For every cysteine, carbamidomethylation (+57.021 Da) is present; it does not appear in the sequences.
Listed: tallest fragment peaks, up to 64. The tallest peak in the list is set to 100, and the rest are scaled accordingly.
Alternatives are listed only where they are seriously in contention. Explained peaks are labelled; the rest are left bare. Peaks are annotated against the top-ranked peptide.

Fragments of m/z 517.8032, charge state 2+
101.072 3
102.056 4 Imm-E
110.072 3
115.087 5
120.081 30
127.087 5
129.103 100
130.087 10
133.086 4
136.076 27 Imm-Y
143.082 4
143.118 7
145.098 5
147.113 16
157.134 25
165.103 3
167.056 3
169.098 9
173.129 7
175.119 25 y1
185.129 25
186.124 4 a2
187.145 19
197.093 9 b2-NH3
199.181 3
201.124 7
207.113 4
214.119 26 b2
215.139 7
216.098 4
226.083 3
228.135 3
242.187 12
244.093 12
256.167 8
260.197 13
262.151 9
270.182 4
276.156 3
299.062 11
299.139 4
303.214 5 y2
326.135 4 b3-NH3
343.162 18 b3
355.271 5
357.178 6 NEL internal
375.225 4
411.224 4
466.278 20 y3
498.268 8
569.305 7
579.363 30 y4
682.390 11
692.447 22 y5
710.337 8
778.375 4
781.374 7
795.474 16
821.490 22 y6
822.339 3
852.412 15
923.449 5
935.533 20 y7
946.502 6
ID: VNELIYKR
Confidence: 99%
Modified residues: none | Molecular formula: C47H79N13O13 | Bonds covered: 7 of 7 | Neutral mass: 1033.592 Da | Peptide ends: one end was not made by the enzyme

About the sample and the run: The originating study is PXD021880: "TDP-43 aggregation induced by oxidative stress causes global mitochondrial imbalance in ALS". The analysed material came from Mus musculus. Protease for the digest: trypsin. Instrument for these spectra: Q Exactive HF. The peak lists were processed by MaxQuant, which moves fragments of known charge to their 1+ m/z.